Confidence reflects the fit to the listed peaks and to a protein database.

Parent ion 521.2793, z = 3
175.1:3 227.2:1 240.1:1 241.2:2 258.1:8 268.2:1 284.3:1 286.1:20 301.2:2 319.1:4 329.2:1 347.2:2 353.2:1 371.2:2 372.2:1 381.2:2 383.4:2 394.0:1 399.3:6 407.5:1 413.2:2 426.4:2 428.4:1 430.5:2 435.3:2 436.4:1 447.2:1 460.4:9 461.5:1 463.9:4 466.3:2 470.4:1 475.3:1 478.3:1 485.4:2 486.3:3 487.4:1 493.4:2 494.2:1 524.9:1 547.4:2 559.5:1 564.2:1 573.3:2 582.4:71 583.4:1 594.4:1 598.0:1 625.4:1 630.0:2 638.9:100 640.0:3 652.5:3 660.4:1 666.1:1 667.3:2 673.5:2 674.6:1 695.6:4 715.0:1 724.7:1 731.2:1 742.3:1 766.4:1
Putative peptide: DGLLDEPGLSVYKR, 99%
Modified residues: none
Formula: C69H112N18O23
Theoretical neutral mass: 1560.8148 Da
Bond coverage: 7 of 13
Protein match: Rhomboid-related protein 1 (Rhbdl1, Q8VC82)
Residues: 90-103
Precursor neutral mass: 1560.816 Da
Order taken from the database: D1-G2, D5-E6, P7-L9, S10-V11, Y12-K13
Fragment assignments: 175.1 (y1), 258.1 (a3), 286.1 (b3), 460.4 (y8²⁺), 466.3 (y3), 486.3 (a5), 582.4 (y10²⁺), 638.9 (y11²⁺), 652.5 (y5), 695.6 (y12²⁺)

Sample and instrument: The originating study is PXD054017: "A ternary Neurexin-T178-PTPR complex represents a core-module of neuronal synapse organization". Species in the dataset: Mus musculus and Rattus norvegicus. Sample details: material: brain membrane fraction; treatment: affinity purification with anti-NRX1A; method: Orbitrap Elite, CID top10. The proteins were cleaved with trypsin. Fragments were measured at unit resolution, so match them within 0.5 m/z.